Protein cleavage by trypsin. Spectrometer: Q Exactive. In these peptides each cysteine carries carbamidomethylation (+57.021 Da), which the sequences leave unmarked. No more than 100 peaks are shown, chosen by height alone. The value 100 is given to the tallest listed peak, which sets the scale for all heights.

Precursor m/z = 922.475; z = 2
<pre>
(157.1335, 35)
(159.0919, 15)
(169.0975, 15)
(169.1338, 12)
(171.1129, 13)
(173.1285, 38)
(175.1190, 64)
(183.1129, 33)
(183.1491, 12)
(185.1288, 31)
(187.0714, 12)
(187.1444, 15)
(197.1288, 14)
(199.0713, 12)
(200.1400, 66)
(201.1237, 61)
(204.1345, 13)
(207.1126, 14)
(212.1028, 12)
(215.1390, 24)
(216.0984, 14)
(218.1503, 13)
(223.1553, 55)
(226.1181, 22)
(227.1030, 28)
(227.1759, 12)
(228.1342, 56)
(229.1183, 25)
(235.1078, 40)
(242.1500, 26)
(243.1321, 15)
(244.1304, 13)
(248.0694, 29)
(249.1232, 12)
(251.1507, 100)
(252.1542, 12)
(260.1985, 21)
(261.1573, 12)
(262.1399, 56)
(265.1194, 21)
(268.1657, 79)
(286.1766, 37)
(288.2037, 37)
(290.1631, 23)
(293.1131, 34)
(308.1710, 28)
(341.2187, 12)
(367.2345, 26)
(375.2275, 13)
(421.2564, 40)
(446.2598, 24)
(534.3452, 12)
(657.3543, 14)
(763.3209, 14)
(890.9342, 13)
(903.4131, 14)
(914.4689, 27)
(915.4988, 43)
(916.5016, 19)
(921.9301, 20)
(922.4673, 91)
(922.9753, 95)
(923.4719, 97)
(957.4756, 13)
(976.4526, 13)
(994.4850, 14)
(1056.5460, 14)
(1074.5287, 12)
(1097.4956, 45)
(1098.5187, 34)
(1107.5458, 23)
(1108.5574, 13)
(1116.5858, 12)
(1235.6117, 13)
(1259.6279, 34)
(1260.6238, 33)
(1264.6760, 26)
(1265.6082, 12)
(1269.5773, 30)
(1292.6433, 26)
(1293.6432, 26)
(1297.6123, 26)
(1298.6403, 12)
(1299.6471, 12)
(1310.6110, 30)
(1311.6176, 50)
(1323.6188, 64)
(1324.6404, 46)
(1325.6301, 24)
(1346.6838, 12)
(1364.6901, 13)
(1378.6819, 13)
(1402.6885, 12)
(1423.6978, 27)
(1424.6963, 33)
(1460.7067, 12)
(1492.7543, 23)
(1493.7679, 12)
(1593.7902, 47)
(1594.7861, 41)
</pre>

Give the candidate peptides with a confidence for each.
HLGIIGECNIQYALDK
Certainty: confident, 99%

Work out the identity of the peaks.
223.1553 -> a(2)+ | 244.1304 -> y(2)-H2O+ | 251.1507 -> b(2)+ | 252.1542 -> b(2)+ isotope | 262.1399 -> y(2)+ | 290.1631 -> b(3)-H2O+ | 308.1710 -> b(3)+ | 341.2187 -> internal GIIG | 375.2275 -> y(3)+ | 421.2564 -> b(4)+ | 446.2598 -> y(4)+ | 534.3452 -> b(5)+ | 922.4673 -> precursor++ | 922.9753 -> precursor++ isotope | 923.4719 -> precursor++ 2nd isotope | 976.4526 -> b(9)-H2O+ | 994.4850 -> b(9)+ | 1107.5458 -> b(10)+ | 1108.5574 -> b(10)+ isotope | 1235.6117 -> b(11)+ | 1310.6110 -> y(11)+ | 1423.6978 -> y(12)+ | 1424.6963 -> y(12)+ isotope | 1593.7902 -> y(14)+ | 1594.7861 -> y(14)+ isotope

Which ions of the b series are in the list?
b2, b3, b4, b5, b9, b10 and b11.

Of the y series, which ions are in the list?
y2, y3, y4, y11, y12 and y14.

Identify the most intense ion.
The peak at m/z 251.1507 is b(2)+: the first 2 residues (HL), charge 1+.